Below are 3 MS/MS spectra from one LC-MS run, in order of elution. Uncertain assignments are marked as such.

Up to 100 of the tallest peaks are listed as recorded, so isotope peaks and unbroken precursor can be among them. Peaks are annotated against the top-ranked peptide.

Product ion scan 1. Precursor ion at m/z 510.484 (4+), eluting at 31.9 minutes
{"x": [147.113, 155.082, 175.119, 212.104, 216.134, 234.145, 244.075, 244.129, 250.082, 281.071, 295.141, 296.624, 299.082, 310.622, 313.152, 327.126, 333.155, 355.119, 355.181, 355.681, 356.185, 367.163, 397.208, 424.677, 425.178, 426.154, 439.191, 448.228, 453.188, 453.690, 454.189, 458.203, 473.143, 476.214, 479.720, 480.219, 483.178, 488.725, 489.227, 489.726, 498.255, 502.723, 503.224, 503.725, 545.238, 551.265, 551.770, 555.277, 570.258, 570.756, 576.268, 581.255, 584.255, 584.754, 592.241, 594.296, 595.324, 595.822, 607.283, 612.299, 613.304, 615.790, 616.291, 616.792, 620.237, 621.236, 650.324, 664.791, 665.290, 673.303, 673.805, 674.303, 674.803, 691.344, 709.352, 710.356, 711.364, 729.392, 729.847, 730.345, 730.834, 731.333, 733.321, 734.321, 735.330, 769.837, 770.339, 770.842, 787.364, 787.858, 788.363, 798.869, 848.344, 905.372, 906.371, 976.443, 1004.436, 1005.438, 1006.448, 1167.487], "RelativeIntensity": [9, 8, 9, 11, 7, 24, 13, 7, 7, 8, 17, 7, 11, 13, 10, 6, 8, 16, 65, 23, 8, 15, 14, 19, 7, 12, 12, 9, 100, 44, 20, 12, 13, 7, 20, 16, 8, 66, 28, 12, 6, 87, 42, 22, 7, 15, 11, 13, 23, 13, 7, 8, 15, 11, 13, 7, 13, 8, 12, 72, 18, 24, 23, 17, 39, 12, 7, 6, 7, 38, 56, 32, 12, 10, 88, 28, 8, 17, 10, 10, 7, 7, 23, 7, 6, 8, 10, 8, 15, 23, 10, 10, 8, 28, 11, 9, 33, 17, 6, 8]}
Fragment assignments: none
Shortlist: unidentified
Neutral mass: 2037.907 Da

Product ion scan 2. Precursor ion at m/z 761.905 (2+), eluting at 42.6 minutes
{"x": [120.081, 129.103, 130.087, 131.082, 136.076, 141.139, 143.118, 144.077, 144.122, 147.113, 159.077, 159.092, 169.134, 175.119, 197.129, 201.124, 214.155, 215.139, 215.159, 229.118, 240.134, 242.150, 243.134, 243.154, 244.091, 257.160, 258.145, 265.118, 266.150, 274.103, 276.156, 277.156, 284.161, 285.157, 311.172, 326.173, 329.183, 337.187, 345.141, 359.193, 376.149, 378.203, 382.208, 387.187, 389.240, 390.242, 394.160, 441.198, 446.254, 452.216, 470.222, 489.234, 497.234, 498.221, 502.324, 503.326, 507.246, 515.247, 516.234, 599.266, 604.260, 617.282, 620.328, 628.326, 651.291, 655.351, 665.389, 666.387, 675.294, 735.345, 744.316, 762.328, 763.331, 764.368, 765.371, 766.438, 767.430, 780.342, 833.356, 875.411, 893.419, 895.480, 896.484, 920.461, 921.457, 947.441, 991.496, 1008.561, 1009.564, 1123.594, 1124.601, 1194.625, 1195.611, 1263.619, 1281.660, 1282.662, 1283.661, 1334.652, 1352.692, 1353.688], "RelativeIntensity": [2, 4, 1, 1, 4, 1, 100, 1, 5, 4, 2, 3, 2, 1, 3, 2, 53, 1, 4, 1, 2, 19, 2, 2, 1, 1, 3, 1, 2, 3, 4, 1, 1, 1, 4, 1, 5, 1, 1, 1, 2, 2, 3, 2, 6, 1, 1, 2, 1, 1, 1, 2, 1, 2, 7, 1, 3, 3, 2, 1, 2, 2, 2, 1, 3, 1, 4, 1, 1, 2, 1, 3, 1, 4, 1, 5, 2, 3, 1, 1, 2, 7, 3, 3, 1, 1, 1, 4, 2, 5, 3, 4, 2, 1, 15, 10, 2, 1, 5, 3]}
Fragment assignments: none
Shortlist: unidentified
Neutral mass: 1521.795 Da

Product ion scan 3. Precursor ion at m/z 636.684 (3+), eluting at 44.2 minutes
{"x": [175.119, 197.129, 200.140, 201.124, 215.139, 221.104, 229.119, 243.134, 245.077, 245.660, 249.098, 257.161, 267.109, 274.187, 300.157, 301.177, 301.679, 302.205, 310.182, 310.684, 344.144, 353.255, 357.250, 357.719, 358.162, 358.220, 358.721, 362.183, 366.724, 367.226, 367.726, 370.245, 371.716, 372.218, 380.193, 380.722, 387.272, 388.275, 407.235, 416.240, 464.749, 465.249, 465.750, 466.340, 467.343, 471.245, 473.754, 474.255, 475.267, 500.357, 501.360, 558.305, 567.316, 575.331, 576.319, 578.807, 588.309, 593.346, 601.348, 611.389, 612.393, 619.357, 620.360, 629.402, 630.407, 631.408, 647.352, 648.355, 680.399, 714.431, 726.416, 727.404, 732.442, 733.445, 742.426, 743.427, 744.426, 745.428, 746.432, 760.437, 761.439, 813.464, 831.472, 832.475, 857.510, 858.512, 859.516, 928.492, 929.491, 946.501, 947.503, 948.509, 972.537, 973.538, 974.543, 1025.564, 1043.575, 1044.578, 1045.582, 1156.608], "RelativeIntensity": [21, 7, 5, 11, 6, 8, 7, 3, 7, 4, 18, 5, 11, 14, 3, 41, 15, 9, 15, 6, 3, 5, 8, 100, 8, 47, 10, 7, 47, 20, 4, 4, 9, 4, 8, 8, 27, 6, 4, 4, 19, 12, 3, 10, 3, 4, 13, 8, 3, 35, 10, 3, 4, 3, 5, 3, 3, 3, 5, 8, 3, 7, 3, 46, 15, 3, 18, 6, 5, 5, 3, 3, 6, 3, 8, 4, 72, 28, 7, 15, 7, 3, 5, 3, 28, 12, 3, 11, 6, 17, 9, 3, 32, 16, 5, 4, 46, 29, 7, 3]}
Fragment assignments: none
Shortlist: no reliable match
Neutral mass: 1907.030 Da

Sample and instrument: Organism of origin: Sus scrofa domesticus. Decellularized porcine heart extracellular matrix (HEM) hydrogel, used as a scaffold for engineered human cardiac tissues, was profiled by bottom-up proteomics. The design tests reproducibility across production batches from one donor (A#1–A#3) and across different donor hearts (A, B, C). The sample: material: decellularized heart extracellular matrix hydrogel. Proteolysis: trypsin. Mass spectrometer: Q Exactive HF. Fragmentation method: HCD.